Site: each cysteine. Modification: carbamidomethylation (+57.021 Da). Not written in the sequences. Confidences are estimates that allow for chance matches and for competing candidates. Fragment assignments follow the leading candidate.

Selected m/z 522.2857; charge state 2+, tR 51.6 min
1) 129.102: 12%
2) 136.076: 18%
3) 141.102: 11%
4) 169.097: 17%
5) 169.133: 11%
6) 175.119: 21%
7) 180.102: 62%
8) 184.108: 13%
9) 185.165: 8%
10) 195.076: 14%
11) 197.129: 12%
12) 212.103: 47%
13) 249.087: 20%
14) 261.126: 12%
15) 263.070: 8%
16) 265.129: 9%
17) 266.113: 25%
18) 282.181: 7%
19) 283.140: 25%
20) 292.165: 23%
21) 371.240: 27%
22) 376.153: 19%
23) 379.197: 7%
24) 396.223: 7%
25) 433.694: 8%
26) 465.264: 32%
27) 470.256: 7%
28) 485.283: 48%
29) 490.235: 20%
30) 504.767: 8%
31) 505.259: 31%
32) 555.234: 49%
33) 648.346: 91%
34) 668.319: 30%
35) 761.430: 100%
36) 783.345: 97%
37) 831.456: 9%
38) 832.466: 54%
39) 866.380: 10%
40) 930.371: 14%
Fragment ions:
y6 761.430
y5 648.346
y7 832.466
y4 485.283
b2 212.103
y8++ 465.264
y3 371.240
b3 283.140
b3-NH3 266.113
y1 175.119
imm Y 136.076
PA internal 169.097
b2-NH3 195.076
a2 184.108
PV internal 197.129
PV-CO internal 169.133
PA-CO internal 141.102
b3-H2O 265.129
b4-NH3 379.197
b4 396.223
PAL internal 282.181
Proposed peptide: NPALYNPVR
Certainty: 99%
Modifications: none | Theoretical neutral mass: 1042.5560 Da | Precursor mass error: +0.8 ppm | Explained intensity: 57% | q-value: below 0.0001 | Precursor neutral mass: 1042.557 Da | Order taken from the database: P7-V8
Probably co-isolated: LM[+15.9949]DIGCYR (2+), giving b2 261.126, b3 376.153, y4 555.234, y5 668.319, y6 783.345

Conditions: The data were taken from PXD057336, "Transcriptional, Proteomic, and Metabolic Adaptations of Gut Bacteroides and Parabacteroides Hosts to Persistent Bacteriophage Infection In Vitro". Enzyme: trypsin. Acquired on Orbitrap Exploris 480 with HCD.